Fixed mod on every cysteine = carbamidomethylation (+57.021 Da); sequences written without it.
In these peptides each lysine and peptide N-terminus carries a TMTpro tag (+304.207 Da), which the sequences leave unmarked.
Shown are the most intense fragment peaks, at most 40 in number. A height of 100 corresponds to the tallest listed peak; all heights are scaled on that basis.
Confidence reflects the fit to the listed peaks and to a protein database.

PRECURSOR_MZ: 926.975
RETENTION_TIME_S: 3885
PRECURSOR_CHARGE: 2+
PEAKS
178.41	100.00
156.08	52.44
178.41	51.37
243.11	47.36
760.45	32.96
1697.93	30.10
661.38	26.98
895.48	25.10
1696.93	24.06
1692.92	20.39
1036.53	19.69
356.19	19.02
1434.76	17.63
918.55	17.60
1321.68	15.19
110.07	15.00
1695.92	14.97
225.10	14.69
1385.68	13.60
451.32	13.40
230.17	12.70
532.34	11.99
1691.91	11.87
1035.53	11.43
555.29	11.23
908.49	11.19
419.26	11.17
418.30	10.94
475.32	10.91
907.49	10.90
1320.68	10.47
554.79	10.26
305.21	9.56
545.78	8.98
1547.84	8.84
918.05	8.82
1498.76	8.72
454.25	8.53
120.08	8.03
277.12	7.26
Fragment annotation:
110.07: immonium H
120.08: immonium F
156.08: y1
225.10: y2-H2O
243.11: y2
305.21: intact tag
356.19: y3
419.26: b1
532.34: b2
661.38: b3
760.45: b4
907.49: b5
908.49: b5 13C
1320.68: b9-CH4SO
1321.68: b9-CH4SO 13C
Match: NIEVM(+15.99)NSFELLSH
How sure: confident
Modified residues: oxidation on M5
Elemental formula: C75[13C]7H130N18[15N]2O26S
Explained intensity: 38%
From protein: COP9 signalosome complex subunit 6 (COPS6, Q7L5N1)
Protein positions: 80-92
Specificity: one end was not made by the enzyme
Residues the ladder does not order: N6-L10

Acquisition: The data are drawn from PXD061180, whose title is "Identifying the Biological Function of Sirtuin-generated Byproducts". Species of origin: Homo sapiens. Experimental condition: strain: HCT116; material: cell lysate; extract: soluble fraction after 48-58 °C heat gradient; multiplexed treatments: water control, O-acetyl-ADP-ribose, ADP-ribose, nicotinamide, NAD, AMP (1 mM each). The peptides come from proteins digested with trypsin. MS instrument: Orbitrap Fusion Lumos | fragmentation: HCD.